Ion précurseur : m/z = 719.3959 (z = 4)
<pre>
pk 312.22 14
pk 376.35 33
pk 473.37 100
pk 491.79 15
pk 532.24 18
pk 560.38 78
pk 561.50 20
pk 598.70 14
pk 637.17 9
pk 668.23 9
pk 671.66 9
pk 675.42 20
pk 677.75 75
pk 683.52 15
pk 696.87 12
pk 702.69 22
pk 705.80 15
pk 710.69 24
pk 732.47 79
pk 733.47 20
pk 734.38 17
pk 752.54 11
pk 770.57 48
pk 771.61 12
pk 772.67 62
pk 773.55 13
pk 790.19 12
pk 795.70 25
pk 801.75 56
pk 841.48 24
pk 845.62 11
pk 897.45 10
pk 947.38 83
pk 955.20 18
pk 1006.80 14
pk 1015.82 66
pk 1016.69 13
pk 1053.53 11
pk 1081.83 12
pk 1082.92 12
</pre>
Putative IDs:
  (tmt)-VALIGSPVDLTYRYDHLGDSPK(tmt) - high, 99%
Elemental formula: C125[13C]8H210N30[15N]2O38
Precursor error: -5.1 ppm
Share of listed intensity explained: 78%
Bond coverage: 11 of 21
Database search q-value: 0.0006
Protein match: NADH-ubiquinone oxidoreductase 75 kDa subunit, mitochondrial (Ndufs1, Q91VD9)
Protein positions: 429-450
Species: Mus musculus
Residues the ladder does not order: V1-G5, P7-V8, L10-D15
Annotation:
- y1+, 376.35
- y2+, 473.37
- y7++, 491.79
- y3+, 560.38
- y3+ M+1, 561.50
- y14+++, 637.17
- y4+, 675.42
- b16+++, 677.75
- b5+, 683.52
- y16+++, 702.69
- y5+, 732.47
- y5+ M+1, 733.47
- b6-H2O+, 752.54
- b6+, 770.57
- b6+ M+1, 771.61
- b19+++, 772.67
- b20+++, 801.75
- y6+, 845.62
- y13++, 897.45
- b15++, 947.38
- y14++, 955.20
- b16-H2O++, 1006.80
- b16++, 1015.82
- b9+, 1081.83

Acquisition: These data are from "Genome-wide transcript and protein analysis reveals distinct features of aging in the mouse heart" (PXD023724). Source species: Mus musculus. Proteins were subjected to digestion with trypsin. Instrument and fragmentation method: Orbitrap Fusion, CID. The fragment scans are low resolution (about ±0.5 m/z).